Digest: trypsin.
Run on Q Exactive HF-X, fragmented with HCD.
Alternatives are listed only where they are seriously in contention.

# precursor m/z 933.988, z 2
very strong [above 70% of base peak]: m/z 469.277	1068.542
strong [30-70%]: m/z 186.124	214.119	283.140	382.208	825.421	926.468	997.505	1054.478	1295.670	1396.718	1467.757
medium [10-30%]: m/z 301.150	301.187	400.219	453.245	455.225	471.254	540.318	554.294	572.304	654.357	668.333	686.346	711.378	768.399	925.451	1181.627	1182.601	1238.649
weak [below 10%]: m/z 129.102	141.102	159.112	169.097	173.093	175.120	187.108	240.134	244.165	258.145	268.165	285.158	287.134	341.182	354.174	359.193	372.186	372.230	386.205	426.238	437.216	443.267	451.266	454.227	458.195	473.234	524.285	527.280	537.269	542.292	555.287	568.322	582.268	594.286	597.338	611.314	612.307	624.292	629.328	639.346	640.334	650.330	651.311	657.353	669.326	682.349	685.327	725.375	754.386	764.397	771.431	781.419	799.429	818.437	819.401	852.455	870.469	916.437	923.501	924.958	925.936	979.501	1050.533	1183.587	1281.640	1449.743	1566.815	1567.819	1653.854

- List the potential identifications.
  1. NVSVATGGIAATGGGGGAPAGPK | high, 99%

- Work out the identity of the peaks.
    129.102 y1-H2O
  141.102 internal-AP-CO
  159.112 internal-VS-CO
  169.097 internal-AP
  173.093 internal-AT
  186.124 a2
  187.108 internal-VS
  214.119 b2
  240.134 internal-APA
  244.165 y2
  258.145 internal-SVA
  283.140 b3-H2O
  287.134 internal-ATGG
  301.150 b3
  301.187 y3
  359.193 internal-SVAT
  382.208 b4-H2O
  400.219 b4
  453.245 b5-H2O
  454.227 b5-NH3
  455.225 y12-NH3^2
  469.277 y5
  471.254 b5
  540.318 y6
  554.294 b6-H2O
  572.304 b6
  597.338 y7
  611.314 b7-H2O
  629.328 b7
  654.357 y8
  668.333 b8-H2O
  669.326 b8-NH3
  686.346 b8
  711.378 y9
  725.375 y19-H2O^2
  768.399 y10
  771.431 a9
  781.419 b9-H2O
  799.429 b9
  825.421 y11
  852.455 b10-H2O
  870.469 b10
  923.501 b11-H2O
  926.468 y12
  979.501 y13-H2O
  997.505 y13
  1050.533 y14-H2O
  1068.542 y14
  1181.627 y15
  1238.649 y16
  1295.670 y17
  1396.718 y18
  1449.743 y19-H2O
  1467.757 y19
  1653.854 y21

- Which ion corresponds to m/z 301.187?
  Identity of m/z 301.187: y3 - the last 3 residues (GPK), charge 1+.

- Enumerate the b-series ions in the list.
  b2, b3, b4, b5, b6, b7, b8, b9 and b10.

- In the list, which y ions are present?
  y2, y3, y5, y6, y7, y8, y9, y10, y11, y12, y13, y14, y15, y16, y17, y18, y19 and y21.

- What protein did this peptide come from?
  Uncharacterized protein (Esi_0165_0041, D8LGB4), residues 14 to 36.